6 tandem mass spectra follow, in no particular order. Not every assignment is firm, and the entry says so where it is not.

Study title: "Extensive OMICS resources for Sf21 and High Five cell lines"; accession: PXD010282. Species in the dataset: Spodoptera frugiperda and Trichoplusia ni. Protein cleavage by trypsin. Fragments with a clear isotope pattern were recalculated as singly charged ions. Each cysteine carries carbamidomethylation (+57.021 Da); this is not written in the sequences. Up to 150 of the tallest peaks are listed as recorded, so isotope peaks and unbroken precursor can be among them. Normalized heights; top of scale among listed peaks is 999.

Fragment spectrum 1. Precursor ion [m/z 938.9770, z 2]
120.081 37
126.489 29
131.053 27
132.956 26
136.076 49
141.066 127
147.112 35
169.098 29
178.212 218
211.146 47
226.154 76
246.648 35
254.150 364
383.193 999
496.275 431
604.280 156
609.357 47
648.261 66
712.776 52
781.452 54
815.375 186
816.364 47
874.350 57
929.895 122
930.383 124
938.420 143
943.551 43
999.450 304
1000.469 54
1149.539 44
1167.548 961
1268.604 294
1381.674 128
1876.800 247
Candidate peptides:
- IPDAVIWPESHEQVEK (60%)
Identified fragments: 496.275 (b5), 1268.604 (y10), 1381.674 (y11), 609.357 (b6), 211.146 (b2), 147.112 (y1)

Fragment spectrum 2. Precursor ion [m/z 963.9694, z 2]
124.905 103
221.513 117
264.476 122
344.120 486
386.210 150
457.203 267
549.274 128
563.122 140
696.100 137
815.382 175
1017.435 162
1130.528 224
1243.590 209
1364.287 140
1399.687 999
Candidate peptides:
- NNDLKVMGM(ox)EIEDFKK (35%)
- NNDLKVM(ox)GMEIEDFKK (25%)
Identified fragments (top candidate): 344.120 (b3), 457.203 (b4), 1243.590 (y10)

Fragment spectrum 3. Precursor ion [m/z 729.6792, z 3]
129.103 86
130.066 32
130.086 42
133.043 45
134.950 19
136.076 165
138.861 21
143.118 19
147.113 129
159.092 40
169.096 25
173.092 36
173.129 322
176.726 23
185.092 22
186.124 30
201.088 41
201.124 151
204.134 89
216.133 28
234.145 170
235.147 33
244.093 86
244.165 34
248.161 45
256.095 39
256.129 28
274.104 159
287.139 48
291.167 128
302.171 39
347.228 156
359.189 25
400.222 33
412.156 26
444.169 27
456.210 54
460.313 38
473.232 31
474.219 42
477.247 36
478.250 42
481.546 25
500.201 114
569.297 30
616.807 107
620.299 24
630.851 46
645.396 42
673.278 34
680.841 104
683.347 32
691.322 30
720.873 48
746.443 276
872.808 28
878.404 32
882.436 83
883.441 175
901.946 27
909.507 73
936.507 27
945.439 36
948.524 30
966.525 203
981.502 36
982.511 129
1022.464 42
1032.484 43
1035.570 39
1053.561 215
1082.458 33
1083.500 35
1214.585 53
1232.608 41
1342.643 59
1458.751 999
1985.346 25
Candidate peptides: no confident match

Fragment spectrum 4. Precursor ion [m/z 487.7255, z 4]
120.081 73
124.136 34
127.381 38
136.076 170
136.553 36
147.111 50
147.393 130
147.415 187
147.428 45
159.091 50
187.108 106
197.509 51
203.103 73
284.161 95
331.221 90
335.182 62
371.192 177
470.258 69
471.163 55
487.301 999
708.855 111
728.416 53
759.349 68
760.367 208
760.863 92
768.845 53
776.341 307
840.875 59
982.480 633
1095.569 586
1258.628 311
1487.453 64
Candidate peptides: unknown

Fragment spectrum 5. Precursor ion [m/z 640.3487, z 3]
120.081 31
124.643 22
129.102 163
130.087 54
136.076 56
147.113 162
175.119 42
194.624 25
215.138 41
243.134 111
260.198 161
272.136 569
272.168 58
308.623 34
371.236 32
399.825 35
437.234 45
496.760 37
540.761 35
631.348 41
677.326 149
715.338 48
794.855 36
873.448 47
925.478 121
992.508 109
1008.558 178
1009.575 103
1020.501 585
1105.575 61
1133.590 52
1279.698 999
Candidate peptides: none found

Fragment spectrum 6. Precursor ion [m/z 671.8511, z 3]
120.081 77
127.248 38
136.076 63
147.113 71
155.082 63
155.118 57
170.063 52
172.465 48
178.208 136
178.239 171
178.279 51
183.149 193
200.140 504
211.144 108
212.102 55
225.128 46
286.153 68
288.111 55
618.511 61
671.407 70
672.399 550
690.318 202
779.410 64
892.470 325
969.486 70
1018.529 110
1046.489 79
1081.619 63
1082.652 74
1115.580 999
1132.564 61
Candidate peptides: no confident match